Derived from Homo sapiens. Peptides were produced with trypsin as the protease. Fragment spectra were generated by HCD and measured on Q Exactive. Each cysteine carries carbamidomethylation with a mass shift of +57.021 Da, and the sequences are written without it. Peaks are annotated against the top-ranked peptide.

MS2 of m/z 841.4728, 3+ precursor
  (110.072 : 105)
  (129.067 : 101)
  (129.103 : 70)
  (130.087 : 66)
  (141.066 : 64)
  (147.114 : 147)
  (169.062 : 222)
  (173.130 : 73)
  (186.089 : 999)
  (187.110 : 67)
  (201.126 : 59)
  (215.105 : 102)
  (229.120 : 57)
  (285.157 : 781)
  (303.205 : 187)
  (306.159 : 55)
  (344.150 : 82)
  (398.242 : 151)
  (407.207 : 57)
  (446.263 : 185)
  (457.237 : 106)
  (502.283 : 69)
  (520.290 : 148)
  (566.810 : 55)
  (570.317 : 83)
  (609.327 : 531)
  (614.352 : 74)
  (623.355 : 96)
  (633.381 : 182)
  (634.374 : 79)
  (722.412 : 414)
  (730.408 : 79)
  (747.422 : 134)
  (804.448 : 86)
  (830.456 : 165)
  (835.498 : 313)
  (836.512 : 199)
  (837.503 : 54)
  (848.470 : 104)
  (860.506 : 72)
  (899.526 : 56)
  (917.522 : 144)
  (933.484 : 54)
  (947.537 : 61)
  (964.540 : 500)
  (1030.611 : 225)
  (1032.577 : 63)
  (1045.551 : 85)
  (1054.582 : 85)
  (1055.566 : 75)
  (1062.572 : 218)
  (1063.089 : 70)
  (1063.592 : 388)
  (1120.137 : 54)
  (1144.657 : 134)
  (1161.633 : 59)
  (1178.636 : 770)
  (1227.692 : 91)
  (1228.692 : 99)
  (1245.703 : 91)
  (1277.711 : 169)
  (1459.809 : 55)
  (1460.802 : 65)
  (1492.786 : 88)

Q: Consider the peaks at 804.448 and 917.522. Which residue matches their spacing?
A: The spacing of 113.074 matches leucine or isoleucine (L/I), whose residue mass is 113.084.

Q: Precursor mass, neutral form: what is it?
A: A neutral mass of 2521.397 Da follows from (m/z − 1.00728) × 3.

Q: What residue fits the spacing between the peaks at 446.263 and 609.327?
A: With a residue mass of 163.063, tyrosine (Y) matches the gap of 163.064.

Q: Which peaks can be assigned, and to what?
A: y1 +K = 147.11; y3 +GV = 303.21; y4 +E[Methyl] = 446.26; y5 +Y = 609.33; y6 +I = 722.41; y7 +L = 835.50; y8 +E = 964.54; y10 +DV = 1178.64; y11 +V = 1277.71; y13 +NT = 1492.79; y19^2 = 1063.09; b2 +GQ = 186.09; b3 +V = 285.16; b4 +L = 398.24; b8 = 804.45; b9 +L = 917.52; b10 +L = 1030.61; b11 +N = 1144.66; b12 +T = 1245.70; b12^2 = 623.36; b14 +VD = 1459.81; b14^2 = 730.41; y1-H2O = 129.10; y1-NH3 = 130.09; y19-NH3^2 = 1054.58; b2-NH3 = 169.06; b12-H2O = 1227.69; b12-H2O^2 = 614.35; int TV-CO = 173.13; int VD-CO = 187.11; int TV = 201.13; int VD = 215.11; int VE = 229.12; int PAH = 306.16; int DVE = 344.15; int PAHT = 407.21; int PAHTL = 520.29; immonium H = 110.07; b12-H2O iso1 = 1228.69; b14 iso1 = 1460.80

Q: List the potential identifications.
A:
1) GQVLPAHTLLNTVDVELIYE[Methyl]GVK (0.90)